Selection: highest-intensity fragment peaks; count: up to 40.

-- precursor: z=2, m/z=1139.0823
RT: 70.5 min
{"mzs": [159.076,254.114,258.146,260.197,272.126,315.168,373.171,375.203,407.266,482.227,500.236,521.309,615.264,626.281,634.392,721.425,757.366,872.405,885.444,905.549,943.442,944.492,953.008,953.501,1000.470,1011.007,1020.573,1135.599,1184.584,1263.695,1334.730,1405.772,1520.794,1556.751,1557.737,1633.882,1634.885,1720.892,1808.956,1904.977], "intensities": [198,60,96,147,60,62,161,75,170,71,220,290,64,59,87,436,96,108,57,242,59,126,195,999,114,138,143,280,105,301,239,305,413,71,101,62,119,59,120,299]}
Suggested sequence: SAVDPSSIDAAKDDAISINFLK (99%)
Precursor error: -1.6 ppm
Share of listed intensity explained: 74%
Cleavages seen: 16 of 21
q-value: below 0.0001
Organism: Sordaria macrospora
Precursor neutral mass: 2276.150 Da
Order not fixed by the main ion series: S1-A2, P5-S7, A15-I16, L21-K22
Interpreted peaks: 260.197 -> y2, 407.266 -> y3, 521.309 -> y4, 634.392 -> y5, 721.425 -> y6, 905.549 -> y8, 1020.573 -> y9, 1135.599 -> y10, 1263.695 -> y11, 1334.730 -> y12, 1405.772 -> y13, 1520.794 -> y14, 1633.882 -> y15, 1904.977 -> y18, 953.008 -> y18++, 159.076 -> b2, 258.146 -> b3, 373.171 -> b4, 757.366 -> b8, 872.405 -> b9, 943.442 -> b10, 1556.751 -> b16, 944.492 -> y18-NH3++, 626.281 -> b7-H2O, 254.114 -> int. PSS-H2O, 272.126 -> int. PSS, 315.168 -> int. AKD, 375.203 -> int. INF, 500.236 -> int. PSSID, 1634.885 -> y15 isotope

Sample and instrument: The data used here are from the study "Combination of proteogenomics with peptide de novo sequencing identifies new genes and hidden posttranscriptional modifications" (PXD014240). Source organism: Sordaria macrospora. The sample: strain: R19027 (wild type); genotype: wild type; genome: PRJNA391581; material: mycelium; time: 7 days; medium: BMM liquid medium; method: trypsin digestion, pH 8. The enzyme used for digestion was trypsin.